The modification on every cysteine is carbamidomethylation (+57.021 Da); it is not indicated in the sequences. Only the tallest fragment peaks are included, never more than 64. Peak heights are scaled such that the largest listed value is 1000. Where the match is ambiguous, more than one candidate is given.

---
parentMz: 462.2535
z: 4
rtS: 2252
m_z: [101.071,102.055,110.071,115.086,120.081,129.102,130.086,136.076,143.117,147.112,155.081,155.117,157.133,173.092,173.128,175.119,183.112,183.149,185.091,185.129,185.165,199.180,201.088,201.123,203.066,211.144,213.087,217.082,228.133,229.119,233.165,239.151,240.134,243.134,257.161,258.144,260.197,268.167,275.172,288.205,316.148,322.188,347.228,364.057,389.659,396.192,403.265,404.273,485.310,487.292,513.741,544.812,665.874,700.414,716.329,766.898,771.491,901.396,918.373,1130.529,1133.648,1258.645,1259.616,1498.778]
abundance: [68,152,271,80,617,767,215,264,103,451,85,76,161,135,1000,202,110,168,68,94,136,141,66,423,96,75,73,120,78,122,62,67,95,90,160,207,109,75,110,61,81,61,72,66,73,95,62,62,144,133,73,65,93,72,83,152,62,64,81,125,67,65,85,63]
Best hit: LSLSDLEDSRDLVKQK
Chance of being right: 99%
Other contenders: none
Modifications: none | Elemental formula: C78H136N22O29 | Calculated monoisotopic mass: 1844.9844 Da | Mass error: +0.3 ppm | Intensity explained: 46% | Cleavages seen: 7 of 15
Peak labels:
- imm Q, 101.07
- imm E, 102.06
- y1-H2O, 129.10
- y1-NH3, 130.09
- y1, 147.11
- a2, 173.13
- b2-H2O, 183.11
- b2, 201.12
- y2-H2O, 257.16
- y2-NH3, 258.14
- y2, 275.17
- internal-LSD, 316.15
- y3, 403.27
- y4-NH3, 485.31
- y8^2, 487.29
- y11^2, 665.87
- y13^2, 766.90

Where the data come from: Conditions of this sample: run type: standard. Peptides were fragmented with HCD. Material: synthetic peptides.